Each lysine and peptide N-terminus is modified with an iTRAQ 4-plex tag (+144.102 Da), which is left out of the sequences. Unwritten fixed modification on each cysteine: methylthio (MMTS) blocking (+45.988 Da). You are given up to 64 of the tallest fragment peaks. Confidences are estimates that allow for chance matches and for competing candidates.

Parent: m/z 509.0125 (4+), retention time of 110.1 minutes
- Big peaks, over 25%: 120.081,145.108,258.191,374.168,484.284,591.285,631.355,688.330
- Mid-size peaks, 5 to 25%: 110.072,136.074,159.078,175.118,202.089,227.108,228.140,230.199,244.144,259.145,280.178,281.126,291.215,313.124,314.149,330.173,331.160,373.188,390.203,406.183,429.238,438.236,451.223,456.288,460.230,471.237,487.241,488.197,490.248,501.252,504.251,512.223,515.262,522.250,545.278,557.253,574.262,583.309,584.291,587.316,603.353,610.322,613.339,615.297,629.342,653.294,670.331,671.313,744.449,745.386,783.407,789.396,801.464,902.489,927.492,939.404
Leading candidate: LPEFIGGSADLTPSNNTR (0.65) or LPEFLGGSADLTPSNNTR (0.30)
The I/L forms fit the peaks equally well.
Peak labels (top candidate):
F immonium	120.081
tag ion	145.108
y1	175.118
a1	230.199
b1	258.191
y3-NH3	373.188
internal-PEF	374.168
y3	390.203
a3	456.288
b3	484.284
y4	504.251
y5-NH3	574.262
y5	591.285
b4-H2O	613.339
b4	631.355
y6-H2O	670.331
y6-NH3	671.313
y6	688.330
b5	744.449
y7	789.396
b6	801.464
b8-H2O	927.492

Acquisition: The material is from Acidithiobacillus ferrooxidans ATCC 53993. Digestion of the proteins employed trypsin. Note that the instrument was TripleTOF 5600.